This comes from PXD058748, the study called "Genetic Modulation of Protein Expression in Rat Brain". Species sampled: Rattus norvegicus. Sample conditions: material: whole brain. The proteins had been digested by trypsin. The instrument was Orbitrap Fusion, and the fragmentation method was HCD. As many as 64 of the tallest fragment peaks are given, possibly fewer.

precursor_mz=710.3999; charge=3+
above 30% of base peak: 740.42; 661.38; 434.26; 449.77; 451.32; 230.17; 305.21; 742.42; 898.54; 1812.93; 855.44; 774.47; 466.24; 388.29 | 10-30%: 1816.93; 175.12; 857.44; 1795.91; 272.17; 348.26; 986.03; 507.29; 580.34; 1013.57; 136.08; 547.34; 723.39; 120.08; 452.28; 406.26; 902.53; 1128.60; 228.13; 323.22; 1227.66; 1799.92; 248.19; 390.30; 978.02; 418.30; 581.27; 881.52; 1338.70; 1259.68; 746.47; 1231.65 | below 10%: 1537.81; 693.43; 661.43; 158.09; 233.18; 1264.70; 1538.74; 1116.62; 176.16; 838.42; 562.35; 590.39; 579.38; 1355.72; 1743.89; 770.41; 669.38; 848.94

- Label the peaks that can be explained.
    661.38 b3
  434.26 b1
  449.77 y5^2
  451.32 y1
  305.21 tag ion
  898.54 y5
  774.47 b4
  507.29 y6^2
  1013.57 y6
  136.08 immonium Y
  547.34 b2
  406.26 a1
  902.53 b5
  1128.60 y7
  1227.66 y8
  881.52 y5-NH3
  1338.70 y9-NH3
  746.47 a4
  1231.65 b8
  661.43 y3-NH3
  1116.62 b7
  590.39 y2-NH3
  1355.72 y9

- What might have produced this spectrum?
  [TMTpro]-ELNIQVDDGYARK[TMTpro], 0.99